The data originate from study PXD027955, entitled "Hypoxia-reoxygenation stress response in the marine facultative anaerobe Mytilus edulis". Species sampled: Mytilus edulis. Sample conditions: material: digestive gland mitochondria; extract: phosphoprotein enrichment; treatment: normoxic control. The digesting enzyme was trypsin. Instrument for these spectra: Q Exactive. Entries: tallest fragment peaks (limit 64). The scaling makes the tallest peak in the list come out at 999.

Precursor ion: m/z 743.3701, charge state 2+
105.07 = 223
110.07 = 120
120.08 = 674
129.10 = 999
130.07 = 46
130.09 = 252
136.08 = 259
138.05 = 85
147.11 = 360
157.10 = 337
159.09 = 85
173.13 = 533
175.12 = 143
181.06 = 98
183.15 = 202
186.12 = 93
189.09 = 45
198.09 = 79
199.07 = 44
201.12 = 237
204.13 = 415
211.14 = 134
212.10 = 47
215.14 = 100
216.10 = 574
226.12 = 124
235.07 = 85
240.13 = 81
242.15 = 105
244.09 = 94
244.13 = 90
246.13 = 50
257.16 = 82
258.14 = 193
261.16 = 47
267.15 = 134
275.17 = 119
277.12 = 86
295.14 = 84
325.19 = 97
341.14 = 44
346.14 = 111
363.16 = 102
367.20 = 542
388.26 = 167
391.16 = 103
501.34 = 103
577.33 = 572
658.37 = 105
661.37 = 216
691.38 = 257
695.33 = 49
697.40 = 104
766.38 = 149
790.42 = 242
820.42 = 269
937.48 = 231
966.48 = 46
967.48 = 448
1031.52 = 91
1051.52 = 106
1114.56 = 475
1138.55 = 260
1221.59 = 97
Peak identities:
ion	m/z
imm. F	120.08
a2+	129.10
y1-NH3+	130.09
imm. Y	136.08
y1+	147.11
b2+	157.10
internal-PI-CO	183.15
y2-H2O+	186.12
internal-SQ-H2O	198.09
y2+	204.13
internal-PI	211.14
internal-NP	212.10
internal-SQ	216.10
b3-H2O+	226.12
internal-EN	244.09
b3+	244.13
internal-FF-CO	267.15
internal-FE	277.12
internal-FF	295.14
internal-NPI	325.19
internal-ENP	341.14
internal-SQF	363.16
y3+	367.20
internal-FEN	391.16
y5+	577.33
y6+	691.38
y7+	820.42
y8+	967.48
y9+	1114.56
Top candidate: GVSQFFENPIYGK (prob. 99%)
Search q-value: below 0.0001
Measured neutral mass: 1484.726 Da
Another precursor seems to contribute: SLM[+15.9949]SNFEC[+57.0215]LLQK (2+), giving b2+ 201.12, y2+ 275.17, y3+ 388.26, y4+ 501.34, y5+ 661.37, y6+ 790.42, y7+ 937.48, y8+ 1051.52, y9+ 1138.55